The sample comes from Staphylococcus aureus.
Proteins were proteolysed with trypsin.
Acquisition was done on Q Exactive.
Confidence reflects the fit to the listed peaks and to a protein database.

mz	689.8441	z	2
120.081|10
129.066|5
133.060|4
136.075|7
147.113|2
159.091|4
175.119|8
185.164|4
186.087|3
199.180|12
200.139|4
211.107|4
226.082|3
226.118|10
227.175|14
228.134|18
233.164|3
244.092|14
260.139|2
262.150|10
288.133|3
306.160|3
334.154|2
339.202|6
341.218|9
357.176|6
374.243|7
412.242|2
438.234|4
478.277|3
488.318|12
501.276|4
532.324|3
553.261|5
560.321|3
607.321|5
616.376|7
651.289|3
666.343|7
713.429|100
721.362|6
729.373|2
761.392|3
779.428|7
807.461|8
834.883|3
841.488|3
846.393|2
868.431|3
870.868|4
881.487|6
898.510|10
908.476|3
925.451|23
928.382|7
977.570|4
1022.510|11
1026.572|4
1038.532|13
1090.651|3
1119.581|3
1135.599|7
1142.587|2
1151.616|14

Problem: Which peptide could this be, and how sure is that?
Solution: DQLNELLDSFGK
Confidence: 99%
Close rivals: none close

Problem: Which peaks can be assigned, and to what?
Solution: y1 = 147.113; y4 = 438.234; y5 = 553.261; y6 = 666.343; y7 = 779.428; y8 = 908.476; y9 = 1022.510; y10 = 1135.599; b2 = 244.092; b3 = 357.176; b2-18 = 226.082; immonium F = 120.081

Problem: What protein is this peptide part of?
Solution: O-acetyltransferase OatA (oatA, Q99R71), residues 513 to 524.